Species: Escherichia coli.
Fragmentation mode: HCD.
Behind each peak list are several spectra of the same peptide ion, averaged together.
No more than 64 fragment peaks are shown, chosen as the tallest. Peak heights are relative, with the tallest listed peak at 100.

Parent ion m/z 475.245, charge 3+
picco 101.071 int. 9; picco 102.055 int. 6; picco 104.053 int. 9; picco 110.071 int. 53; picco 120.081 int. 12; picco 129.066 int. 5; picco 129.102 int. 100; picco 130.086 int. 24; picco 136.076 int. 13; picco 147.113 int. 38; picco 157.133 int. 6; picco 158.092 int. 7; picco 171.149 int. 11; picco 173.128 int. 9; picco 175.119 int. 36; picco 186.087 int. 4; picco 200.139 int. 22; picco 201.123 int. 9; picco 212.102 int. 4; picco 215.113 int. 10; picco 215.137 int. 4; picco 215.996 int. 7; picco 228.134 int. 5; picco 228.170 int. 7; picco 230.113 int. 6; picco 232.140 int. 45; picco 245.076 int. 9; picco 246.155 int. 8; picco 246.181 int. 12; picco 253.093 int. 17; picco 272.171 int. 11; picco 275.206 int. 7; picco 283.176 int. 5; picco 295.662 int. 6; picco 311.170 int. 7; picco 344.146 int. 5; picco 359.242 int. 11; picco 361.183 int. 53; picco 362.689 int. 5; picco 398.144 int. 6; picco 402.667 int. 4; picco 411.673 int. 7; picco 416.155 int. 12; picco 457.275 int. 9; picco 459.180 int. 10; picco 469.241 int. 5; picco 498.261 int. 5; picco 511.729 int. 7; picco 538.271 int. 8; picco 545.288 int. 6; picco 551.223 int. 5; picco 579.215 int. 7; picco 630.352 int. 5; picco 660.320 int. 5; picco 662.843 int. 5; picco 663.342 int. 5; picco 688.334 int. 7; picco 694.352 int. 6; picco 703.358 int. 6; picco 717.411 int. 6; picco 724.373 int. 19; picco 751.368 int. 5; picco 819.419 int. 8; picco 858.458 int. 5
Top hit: HDYYKDEVVKK, confident, 99%
Elemental formula: C65H98N16O20 | Monoisotopic mass: 1422.7143 Da | Intensity explained: 40% | Bonds covered: 7 of 10 | From protein: Large ribosomal subunit protein uL5 (rplE, P62399) | Organism: Escherichia coli | Order taken from the database: H1-D2, E7-V9
Peak identities: 129.102 (y1-H2O) | 110.071 (imm(H)) | 147.113 (y1) | 130.086 (y1-NH3) | 253.093 (b2) | 136.076 (imm(Y)) | 416.155 (b3) | 411.673 (b6²⁺) | 579.215 (b4) | 275.206 (y2) | 717.411 (y6) | 398.144 (b3-H2O) | 102.055 (imm(E)) | 344.146 (int. DEV) | 551.223 (a4) | 469.241 (parent-H2O³⁺) | 402.667 (b6-H2O²⁺)